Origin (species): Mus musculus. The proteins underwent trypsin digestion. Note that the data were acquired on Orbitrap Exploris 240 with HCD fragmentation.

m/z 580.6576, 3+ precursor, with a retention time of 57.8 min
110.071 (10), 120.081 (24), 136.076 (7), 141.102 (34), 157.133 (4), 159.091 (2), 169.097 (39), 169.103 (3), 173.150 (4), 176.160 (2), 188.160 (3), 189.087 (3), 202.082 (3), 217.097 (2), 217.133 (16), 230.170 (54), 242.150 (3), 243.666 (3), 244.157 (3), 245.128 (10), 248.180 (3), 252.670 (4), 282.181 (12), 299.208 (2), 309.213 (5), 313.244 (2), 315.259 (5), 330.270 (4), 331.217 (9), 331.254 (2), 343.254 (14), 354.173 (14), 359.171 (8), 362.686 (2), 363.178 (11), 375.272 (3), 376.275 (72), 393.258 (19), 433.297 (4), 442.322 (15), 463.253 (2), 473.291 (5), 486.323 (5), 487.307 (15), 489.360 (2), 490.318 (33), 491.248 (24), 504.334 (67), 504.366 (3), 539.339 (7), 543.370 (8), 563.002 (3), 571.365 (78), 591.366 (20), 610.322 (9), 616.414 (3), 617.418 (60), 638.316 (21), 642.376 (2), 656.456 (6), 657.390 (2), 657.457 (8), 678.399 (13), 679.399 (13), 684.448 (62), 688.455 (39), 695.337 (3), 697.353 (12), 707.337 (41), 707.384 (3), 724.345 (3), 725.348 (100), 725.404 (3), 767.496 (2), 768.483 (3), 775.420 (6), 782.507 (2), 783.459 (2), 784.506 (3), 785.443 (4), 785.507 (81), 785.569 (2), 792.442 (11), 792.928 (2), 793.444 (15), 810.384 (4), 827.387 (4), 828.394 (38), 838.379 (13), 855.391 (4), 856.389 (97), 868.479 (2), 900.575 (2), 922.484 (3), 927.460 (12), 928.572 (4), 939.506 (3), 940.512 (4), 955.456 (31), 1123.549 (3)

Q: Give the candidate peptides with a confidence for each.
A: (tmt)-TC(cam)FSMVPALQK(tmt) - 99%

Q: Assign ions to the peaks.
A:
* 376.275 = y1 +K(tmt)
* 504.334 = y2 +Q
* 252.670 = y2(2+)
* 617.418 = y3 +L
* 309.213 = y3(2+)
* 688.455 = y4 +A
* 785.507 = y5 +P
* 393.258 = y5(2+)
* 331.217 = b1 +(tmt)-T
* 491.248 = b2 +C(cam)
* 638.316 = b3 +F
* 725.348 = b4 +S
* 856.389 = b5 +M
* 955.456 = b6 +V
* 1123.549 = b8 +PA
* 486.323 = y2-H2O
* 487.307 = y2-NH3
* 244.157 = y2-NH3(2+)
* 768.483 = y5-NH3
* 707.337 = b4-H2O
* 838.379 = b5-H2O
* 463.253 = a2
* 610.322 = a3
* 697.353 = a4
* 828.394 = a5
* 927.460 = a6
* 141.102 = PA-CO internal
* 169.097 = PA internal
* 242.150 = LQ internal
* 282.181 = PAL internal
* 120.081 = imm. F
* 230.170 = intact tag

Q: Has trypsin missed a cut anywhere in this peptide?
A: The peptide contains none.